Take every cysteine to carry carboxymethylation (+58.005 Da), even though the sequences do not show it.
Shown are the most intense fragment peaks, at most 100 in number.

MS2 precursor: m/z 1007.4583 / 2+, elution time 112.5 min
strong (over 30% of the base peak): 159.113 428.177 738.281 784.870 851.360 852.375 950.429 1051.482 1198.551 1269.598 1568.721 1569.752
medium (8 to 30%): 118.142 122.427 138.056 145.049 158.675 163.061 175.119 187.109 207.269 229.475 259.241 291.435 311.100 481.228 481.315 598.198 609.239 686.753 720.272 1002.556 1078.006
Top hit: SVDGSPTTAFTVLECEGSR (0.99)
Mods: only the fixed ones; Calculated monoisotopic mass: 2012.8997 Da; Precursor mass error: +1.2 ppm; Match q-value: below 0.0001; From protein: SH3KBP1-binding protein 1 (SHKBP1, Q8TBC3); Location: 536-554; Organism: Homo sapiens; Precursor neutral mass: 2012.902 Da
Annotation:
y7	851.36
y9	1051.48
y10	1198.55
y14	1568.72
y6	738.28
y14++	784.87
y8	950.43
a2	159.11
b5-H2O	428.18
y11	1269.60
b2	187.11
y5	609.24
y1	175.12
y6-H2O	720.27

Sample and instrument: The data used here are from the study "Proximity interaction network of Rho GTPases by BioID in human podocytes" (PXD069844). The sample was sourced from Homo sapiens. Recorded for this sample: material: immortalized podocytes, streptavidin pulldown; treatment: BioID bait Cdc42; genotype: wild type. The sample was digested using trypsin. Source instrument: Orbitrap Fusion.